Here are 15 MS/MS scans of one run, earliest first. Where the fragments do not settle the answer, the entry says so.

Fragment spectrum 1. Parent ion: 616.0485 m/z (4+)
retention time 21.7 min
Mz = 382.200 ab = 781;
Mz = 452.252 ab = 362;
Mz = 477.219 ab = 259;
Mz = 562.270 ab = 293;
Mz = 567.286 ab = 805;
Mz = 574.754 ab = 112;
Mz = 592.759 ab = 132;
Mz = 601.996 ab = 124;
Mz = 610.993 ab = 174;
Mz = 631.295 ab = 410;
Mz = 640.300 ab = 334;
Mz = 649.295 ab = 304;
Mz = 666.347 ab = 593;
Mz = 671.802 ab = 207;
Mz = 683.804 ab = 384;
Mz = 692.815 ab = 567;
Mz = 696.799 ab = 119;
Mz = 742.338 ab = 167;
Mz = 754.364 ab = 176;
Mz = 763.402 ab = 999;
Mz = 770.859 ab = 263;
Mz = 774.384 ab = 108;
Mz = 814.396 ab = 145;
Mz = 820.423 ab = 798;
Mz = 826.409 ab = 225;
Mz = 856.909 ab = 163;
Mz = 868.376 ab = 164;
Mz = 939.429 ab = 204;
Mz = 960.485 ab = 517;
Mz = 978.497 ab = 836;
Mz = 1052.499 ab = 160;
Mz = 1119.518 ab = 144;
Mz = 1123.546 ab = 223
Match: LADSDGKEHVAC[Propionamide]SVGTGPVDAAYK
How sure: good, 90%
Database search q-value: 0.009
Neutral mass: 2460.165 Da
Order not fixed by the main ion series: L1-H9, A21-K24
Matched peaks: 382.200 y7(2+), 452.252 y4, 477.219 b9(2+), 562.270 b11(2+), 567.286 y5, 640.300 b12-18(2+), 649.295 b12(2+), 666.347 y6, 683.804 b13-18(2+), 692.815 b13(2+), 742.338 b14(2+), 763.402 y7, 770.859 b15(2+), 814.396 y16-18(2+), 820.423 y8, 939.429 b19-17(2+), 960.485 y10-18, 978.497 y10, 1052.499 b10, 1123.546 b11

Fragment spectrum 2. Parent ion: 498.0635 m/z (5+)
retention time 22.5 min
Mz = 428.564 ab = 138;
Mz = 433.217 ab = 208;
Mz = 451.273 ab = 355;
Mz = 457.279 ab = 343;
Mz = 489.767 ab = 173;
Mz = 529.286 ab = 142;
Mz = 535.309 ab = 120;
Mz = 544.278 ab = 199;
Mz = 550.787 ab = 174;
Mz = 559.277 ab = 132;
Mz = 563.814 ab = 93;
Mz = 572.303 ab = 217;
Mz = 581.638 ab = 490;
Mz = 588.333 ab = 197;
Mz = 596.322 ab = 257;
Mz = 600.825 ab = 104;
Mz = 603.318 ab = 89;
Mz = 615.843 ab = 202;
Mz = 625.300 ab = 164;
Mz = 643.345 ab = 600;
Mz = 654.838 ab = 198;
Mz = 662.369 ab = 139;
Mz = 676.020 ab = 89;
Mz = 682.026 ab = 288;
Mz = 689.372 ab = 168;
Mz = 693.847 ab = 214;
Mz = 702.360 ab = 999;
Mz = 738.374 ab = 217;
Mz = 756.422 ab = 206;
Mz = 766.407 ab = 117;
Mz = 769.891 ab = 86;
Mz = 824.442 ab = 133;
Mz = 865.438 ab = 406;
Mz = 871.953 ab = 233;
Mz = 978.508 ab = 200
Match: SLDKN[Deamidated]GKPNKPDVNLYNHYLR
How sure: good, 90%
Neutral mass: 2485.281 Da
Order not fixed by the main ion series: S1-N5, G6-K7, P8-N9, K10-D12, V13-N14, Y19-R21
Matched peaks: 433.217 y6(2+), 451.273 y3, 489.767 y7(2+), 559.277 b5, 581.638 y14(3+), 588.333 y4, 596.322 y9(2+), 643.345 y16(3+), 693.847 y11-17(2+), 702.360 y5, 766.407 y12(2+), 865.438 y6, 871.953 y14(2+), 978.508 y7

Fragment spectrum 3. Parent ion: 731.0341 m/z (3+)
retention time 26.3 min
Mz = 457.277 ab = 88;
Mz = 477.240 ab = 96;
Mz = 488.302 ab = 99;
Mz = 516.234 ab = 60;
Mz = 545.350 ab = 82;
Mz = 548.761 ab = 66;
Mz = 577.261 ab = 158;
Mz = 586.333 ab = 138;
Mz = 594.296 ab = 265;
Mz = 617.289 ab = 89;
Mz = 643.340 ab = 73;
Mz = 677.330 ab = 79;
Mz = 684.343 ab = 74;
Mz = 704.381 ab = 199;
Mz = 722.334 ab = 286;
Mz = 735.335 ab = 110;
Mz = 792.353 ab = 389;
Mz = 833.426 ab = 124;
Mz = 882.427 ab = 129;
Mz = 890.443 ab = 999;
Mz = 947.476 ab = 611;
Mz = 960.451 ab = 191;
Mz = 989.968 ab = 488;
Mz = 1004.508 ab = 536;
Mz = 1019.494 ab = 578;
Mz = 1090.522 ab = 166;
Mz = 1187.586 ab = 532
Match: LVSQK[Carbamidomethyl]FEDPAEGEDTLVEK
How sure: tentative, 40%
Not ruled out: LVSQKFE[Carbamidomethyl]DPAEGEDTLVEK - speculative, 15%; LVSQKFED[Carbamidomethyl]PAEGEDTLVEK - speculative, 15%
Neutral mass: 2190.080 Da
Matched peaks (best match): 488.302 y4, 577.261 internal K[Carbamidomethyl]FED, 594.296 y11(2+), 704.381 y6, 735.335 b13-18(2+), 833.426 y7, 882.427 y15(2+), 890.443 y8, 989.968 y17(2+), 1004.508 b8, 1019.494 y9, 1090.522 y10, 1187.586 y11

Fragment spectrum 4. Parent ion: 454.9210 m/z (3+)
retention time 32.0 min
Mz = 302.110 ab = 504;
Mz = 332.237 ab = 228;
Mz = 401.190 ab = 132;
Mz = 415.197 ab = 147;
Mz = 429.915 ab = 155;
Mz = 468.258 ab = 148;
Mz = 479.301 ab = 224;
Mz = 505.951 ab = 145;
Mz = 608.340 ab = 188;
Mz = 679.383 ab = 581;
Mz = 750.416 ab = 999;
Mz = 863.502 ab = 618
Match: VVDWLAAEFK[Carbamidomethyl]K
How sure: fair, 65%
Not ruled out: VVDWLAAEFKK[Carbamidomethyl] - speculative, 5%
Neutral mass: 1361.741 Da
Matched peaks (best match): 415.197 internal DWL, 479.301 y3, 608.340 y4, 679.383 y5, 750.416 y6, 863.502 y7

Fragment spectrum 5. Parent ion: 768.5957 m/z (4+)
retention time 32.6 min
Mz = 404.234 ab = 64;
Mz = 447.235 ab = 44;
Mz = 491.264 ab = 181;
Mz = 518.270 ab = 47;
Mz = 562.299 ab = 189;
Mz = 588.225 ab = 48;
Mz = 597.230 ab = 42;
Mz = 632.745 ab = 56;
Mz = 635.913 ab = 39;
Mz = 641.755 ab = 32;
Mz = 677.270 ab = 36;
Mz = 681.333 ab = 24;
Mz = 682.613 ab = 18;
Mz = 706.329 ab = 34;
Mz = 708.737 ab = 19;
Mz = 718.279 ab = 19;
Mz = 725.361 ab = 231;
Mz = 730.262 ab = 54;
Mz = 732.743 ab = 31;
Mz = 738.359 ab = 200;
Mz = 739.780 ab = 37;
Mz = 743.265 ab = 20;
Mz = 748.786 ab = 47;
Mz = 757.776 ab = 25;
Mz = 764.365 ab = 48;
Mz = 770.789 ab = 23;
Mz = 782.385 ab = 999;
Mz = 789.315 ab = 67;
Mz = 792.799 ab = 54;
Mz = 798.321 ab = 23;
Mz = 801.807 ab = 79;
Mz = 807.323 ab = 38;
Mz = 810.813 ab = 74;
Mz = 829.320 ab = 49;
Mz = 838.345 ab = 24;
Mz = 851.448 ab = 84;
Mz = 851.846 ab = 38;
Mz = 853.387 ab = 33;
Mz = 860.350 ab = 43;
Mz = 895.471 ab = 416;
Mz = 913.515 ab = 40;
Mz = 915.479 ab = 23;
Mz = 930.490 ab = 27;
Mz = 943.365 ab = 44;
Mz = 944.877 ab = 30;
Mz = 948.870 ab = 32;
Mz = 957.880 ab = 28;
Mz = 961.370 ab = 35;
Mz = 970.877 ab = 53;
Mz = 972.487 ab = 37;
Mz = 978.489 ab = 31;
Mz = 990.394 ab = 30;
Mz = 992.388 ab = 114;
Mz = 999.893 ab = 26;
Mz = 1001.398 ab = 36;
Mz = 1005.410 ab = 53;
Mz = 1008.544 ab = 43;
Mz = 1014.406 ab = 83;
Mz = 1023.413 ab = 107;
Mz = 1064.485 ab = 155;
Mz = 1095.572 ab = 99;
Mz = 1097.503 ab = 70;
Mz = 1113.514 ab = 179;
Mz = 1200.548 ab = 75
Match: DDDGHGTHTSSTAAGSVVEGASLLGYASGTAR with an aluminium ion in place of three protons (+23.958 Da); the site is not settled
How sure: tentative, 40%
Neutral mass: 3070.354 Da
Matched peaks: 491.264 y5, 562.299 y6, 597.230 b12-18(2+), 632.745 b13-18(2+), 635.913 b20(3+), 641.755 b13(2+), 677.270 b14(2+), 725.361 y7, 738.359 y15(2+), 764.365 y8-18, 782.385 y8, 895.471 y9, 972.487 y21-18(2+), 1008.544 y10, 1023.413 b22-18(2+), 1095.572 y11

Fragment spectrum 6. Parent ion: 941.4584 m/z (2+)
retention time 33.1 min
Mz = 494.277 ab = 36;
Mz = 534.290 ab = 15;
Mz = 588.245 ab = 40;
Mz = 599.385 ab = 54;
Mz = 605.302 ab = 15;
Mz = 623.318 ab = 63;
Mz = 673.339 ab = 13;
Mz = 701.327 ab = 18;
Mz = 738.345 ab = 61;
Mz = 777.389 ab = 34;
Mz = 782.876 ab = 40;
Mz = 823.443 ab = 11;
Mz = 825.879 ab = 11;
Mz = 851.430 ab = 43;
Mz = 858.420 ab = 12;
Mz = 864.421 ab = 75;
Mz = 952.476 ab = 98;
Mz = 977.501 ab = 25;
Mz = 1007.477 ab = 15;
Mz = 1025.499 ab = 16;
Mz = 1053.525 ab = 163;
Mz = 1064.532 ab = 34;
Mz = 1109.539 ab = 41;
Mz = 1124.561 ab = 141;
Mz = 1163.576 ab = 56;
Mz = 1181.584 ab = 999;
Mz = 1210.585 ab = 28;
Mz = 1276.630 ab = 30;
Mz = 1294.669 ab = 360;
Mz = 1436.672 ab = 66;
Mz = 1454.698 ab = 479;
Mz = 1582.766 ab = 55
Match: unidentified
Neutral mass: 1880.902 Da

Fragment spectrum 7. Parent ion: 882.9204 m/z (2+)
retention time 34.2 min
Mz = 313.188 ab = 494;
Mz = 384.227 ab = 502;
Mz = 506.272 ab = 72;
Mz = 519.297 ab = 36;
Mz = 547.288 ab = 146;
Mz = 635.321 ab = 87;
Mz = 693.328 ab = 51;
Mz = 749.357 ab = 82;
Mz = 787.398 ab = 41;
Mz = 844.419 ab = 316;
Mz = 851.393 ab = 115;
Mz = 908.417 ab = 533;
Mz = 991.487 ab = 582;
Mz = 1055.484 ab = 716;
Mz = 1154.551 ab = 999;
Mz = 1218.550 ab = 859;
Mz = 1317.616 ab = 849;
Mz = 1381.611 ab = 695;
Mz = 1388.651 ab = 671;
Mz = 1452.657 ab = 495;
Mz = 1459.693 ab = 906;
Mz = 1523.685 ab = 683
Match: [Carbamidomethyl]-ALAAYYFGSEEAM[Oxidation]IR
How sure: fair, 75%
Neutral mass: 1763.826 Da
Matched peaks: 313.188 b3, 384.227 b4, 506.272 y4, 519.297 a5, 547.288 b5, 635.321 y5, 787.398 y7-64, 844.419 y8-64, 851.393 y7, 908.417 y8, 991.487 y9-64, 1055.484 y9, 1154.551 y10-64, 1218.550 y10, 1317.616 y11-64, 1381.611 y11, 1388.651 y12-64, 1452.657 y12, 1459.693 y13-64, 1523.685 y13

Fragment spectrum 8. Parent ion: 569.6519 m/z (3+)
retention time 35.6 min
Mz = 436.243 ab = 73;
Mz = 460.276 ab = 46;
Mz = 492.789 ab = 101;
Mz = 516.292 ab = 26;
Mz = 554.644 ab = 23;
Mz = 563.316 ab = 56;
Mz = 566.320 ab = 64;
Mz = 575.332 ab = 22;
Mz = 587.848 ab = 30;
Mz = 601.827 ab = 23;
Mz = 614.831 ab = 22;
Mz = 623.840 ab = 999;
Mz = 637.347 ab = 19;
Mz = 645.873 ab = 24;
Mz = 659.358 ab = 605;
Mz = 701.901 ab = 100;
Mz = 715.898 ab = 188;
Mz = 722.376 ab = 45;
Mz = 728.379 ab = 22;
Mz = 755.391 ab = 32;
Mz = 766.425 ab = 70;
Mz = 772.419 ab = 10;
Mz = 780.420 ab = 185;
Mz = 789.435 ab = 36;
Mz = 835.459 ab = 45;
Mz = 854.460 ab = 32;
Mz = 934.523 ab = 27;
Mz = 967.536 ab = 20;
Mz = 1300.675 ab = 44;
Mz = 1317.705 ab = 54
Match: no peptide assigned
Neutral mass: 1705.934 Da

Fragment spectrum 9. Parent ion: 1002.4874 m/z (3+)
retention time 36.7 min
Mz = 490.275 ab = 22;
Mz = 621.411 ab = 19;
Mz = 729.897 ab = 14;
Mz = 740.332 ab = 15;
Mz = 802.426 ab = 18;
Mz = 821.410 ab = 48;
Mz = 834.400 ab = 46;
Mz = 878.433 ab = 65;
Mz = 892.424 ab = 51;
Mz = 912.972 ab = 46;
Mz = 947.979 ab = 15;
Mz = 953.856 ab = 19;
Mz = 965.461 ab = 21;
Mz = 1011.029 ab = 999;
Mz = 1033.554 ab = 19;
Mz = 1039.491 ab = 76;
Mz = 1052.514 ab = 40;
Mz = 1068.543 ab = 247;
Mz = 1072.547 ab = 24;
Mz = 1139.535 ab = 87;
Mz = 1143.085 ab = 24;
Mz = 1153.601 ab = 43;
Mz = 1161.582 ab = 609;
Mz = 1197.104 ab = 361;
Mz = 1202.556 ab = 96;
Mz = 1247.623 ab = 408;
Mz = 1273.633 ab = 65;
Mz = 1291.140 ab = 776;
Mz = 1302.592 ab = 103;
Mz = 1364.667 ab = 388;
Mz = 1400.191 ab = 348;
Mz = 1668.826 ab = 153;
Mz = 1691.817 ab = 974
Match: GM[Oxidation]AFSTAWDPVRPGIVYSSSGPTFATER picked at isotope +2
How sure: firm, 99%
Neutral mass: 3004.440 Da (M+2 peak)
Order not fixed by the main ion series: G1-M2, P10-V11, P13-V16, P22-R28
Matched peaks: 821.410 y7, 878.433 y8, 912.972 y17(2+), 965.461 y9, 1011.029 y19(2+), 1052.514 y10, 1068.543 y20(2+), 1139.535 y11, 1161.582 y21(2+), 1197.104 y22(2+), 1247.623 y23(2+), 1291.140 y24(2+), 1302.592 y12, 1364.667 y25(2+), 1400.191 y26(2+), 1668.826 y16

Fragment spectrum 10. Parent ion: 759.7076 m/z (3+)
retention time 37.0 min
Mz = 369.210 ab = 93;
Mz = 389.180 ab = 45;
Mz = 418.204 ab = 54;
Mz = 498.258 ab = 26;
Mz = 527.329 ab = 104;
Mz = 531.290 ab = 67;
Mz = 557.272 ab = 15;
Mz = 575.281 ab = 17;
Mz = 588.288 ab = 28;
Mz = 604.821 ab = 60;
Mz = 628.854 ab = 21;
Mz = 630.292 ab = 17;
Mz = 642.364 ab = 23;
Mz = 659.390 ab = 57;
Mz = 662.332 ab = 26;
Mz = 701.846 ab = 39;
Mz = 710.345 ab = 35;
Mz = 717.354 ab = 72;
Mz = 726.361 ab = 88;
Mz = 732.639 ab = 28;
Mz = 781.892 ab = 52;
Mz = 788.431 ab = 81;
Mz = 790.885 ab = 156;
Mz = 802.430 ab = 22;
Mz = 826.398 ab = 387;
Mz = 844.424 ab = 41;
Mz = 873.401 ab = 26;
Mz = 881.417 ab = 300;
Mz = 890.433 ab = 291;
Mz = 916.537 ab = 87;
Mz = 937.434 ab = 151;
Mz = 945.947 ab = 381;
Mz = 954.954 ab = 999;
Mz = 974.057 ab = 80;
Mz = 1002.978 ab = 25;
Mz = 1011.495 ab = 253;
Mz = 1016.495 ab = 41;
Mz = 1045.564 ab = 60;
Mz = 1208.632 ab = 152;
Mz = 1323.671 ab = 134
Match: [Formyl]-NLIEQAEQDYEKEKLNER
How sure: good, 85%
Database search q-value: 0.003
Neutral mass: 2276.101 Da
Order not fixed by the main ion series: N1-L2, Q5-A6, E11-K12, N16-R18
Matched peaks: 369.210 b3, 418.204 y3, 498.258 b4, 531.290 y4, 604.821 y9(2+), 642.364 y5-17, 659.390 y5, 662.332 y10(2+), 717.354 y11-18(2+), 726.361 y11(2+), 788.431 y6, 790.885 y12(2+), 826.398 b7, 881.417 y14-18(2+), 890.433 y14(2+), 937.434 b8-17, 945.947 y15-18(2+), 954.954 y15(2+), 1002.978 y16-17(2+), 1011.495 y16(2+), 1045.564 y8, 1208.632 y9, 1323.671 y10

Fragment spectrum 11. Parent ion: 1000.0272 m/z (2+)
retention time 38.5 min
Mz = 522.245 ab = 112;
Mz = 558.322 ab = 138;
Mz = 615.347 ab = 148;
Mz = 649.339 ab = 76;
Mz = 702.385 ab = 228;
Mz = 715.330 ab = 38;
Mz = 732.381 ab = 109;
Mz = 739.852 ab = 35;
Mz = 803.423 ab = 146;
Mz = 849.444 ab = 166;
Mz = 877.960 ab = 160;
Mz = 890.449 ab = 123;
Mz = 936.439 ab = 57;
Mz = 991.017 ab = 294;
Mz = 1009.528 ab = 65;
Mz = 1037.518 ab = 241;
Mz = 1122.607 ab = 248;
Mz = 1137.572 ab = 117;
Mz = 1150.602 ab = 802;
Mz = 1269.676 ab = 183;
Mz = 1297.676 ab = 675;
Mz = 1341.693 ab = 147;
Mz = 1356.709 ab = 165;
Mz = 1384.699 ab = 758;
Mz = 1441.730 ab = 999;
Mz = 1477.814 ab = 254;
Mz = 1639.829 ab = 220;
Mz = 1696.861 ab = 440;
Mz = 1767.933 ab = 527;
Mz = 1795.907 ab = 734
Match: no reliable match
Neutral mass: 1998.040 Da

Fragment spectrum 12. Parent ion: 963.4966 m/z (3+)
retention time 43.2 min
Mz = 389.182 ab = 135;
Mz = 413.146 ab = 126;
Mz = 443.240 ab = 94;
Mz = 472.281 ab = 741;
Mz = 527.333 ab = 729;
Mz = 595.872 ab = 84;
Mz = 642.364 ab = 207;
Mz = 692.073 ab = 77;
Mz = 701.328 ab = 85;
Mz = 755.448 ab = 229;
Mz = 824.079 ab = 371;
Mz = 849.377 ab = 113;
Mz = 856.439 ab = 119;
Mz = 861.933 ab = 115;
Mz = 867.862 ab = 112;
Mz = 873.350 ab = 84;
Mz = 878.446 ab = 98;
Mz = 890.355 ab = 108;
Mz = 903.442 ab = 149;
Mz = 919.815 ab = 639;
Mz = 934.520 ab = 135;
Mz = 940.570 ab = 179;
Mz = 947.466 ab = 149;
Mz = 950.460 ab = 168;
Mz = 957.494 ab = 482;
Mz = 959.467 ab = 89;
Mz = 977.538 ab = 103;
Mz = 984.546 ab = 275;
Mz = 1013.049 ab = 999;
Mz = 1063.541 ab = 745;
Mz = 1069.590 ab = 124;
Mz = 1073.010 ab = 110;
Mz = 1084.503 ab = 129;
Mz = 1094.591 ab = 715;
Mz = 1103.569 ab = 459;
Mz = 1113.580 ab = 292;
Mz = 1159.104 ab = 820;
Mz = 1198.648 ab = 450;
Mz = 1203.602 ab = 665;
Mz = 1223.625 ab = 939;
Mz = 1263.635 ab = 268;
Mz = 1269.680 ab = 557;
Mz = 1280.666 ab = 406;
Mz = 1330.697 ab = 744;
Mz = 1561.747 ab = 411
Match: MPTLEEYGT[Formyl]NLTKLAEEGKLDPVVGR
How sure: tentative, 40%
Not ruled out: MPTLEEYGTNLT[Formyl]KLAEEGKLDPVVGR - tentative, 40%
Neutral mass: 2887.468 Da
Matched peaks (best match): 443.240 b4, 527.333 y5, 642.364 y6, 701.328 b6, 755.448 y7, 919.815 y25(3+), 940.570 y9, 957.494 precursor-18(3+), 984.546 y18(2+), 1013.049 y19(2+), 1069.590 y10, 1094.591 y20(2+), 1159.104 y21(2+), 1198.648 y11, 1223.625 y22(2+), 1269.680 y12, 1330.697 y24(2+)

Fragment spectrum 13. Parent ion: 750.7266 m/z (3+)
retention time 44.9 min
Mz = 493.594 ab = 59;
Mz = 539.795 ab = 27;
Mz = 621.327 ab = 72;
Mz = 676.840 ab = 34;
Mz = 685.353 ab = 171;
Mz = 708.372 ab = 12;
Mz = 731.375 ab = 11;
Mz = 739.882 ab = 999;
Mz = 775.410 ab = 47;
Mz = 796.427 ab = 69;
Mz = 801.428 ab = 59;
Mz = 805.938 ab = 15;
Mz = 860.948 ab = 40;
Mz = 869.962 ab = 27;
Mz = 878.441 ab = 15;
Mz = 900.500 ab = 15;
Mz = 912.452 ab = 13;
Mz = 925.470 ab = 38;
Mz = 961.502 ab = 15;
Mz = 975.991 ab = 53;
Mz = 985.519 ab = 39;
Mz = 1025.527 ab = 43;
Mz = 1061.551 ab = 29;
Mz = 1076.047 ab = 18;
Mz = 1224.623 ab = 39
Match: SLVTEELKQYFHPEFLNR
How sure: fair, 75%
Neutral mass: 2249.158 Da
Matched peaks: 731.375 y11-17(2+), 739.882 y11(2+), 775.410 y6, 796.427 y12(2+), 860.948 y13(2+), 900.500 b8, 912.452 y7, 925.470 y14(2+), 975.991 y15(2+), 1025.527 y16(2+)

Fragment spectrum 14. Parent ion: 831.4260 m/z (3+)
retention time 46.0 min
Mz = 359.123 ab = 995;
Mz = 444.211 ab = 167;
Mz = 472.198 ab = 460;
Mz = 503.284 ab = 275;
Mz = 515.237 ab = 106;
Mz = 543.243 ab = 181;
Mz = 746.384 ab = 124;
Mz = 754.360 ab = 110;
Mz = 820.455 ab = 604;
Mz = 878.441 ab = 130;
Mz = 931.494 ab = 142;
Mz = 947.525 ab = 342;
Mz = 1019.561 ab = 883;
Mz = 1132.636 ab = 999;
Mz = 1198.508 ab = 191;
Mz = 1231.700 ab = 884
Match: [Formyl]-TNDLAGDGTTTSVVLAQGFIAEGVK
How sure: speculative, 35%
Neutral mass: 2491.256 Da
Matched peaks: 359.123 b3, 444.211 a4, 472.198 b4, 503.284 y5, 543.243 b5, 820.455 y8, 931.494 y9-17, 1019.561 y10, 1132.636 y11, 1231.700 y12

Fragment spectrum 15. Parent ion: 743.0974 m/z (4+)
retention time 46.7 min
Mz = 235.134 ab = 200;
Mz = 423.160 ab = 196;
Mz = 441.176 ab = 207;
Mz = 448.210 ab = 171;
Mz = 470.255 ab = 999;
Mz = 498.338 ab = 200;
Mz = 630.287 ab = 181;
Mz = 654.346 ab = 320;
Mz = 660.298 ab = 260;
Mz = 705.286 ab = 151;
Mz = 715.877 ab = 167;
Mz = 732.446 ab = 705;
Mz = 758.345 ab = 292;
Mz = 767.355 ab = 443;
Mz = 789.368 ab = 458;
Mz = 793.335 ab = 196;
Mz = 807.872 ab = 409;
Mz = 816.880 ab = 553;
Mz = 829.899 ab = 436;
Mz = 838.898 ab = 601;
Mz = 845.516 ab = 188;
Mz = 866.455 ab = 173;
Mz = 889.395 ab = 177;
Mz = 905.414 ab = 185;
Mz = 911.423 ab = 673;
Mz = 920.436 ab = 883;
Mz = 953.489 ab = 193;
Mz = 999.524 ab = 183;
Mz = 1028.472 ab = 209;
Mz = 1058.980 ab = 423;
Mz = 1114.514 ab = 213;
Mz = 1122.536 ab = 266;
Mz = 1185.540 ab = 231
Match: GSYDFLGLNYYVTQYAHALDPSPPEK with an aluminium ion in place of three protons (+23.958 Da); the site is not settled
How sure: tentative, 40%
Neutral mass: 2968.360 Da
Matched peaks: 441.176 internal NYY, 470.255 y4, 654.346 y6, 789.368 y14(2+), 793.335 y7, 829.899 y15-18(2+), 838.898 y15(2+), 889.395 y8-17, 911.423 y16-18(2+), 920.436 y16(2+), 1058.980 y18(2+), 1114.514 y10, 1185.540 y11

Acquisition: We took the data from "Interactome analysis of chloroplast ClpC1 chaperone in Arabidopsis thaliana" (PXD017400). Species: Arabidopsis thaliana. Strep-Tactin XT affinity purification, SDS-PAGE, 6 gel slices per lane, in-gel trypsin digestion, nanoLC C18 100 min gradient, Q Exactive data-dependent MS/MS. Sample details: material: rosette leaf, StrepTactin affinity eluate. Protease for the digest: trypsin. MS used: Q Exactive.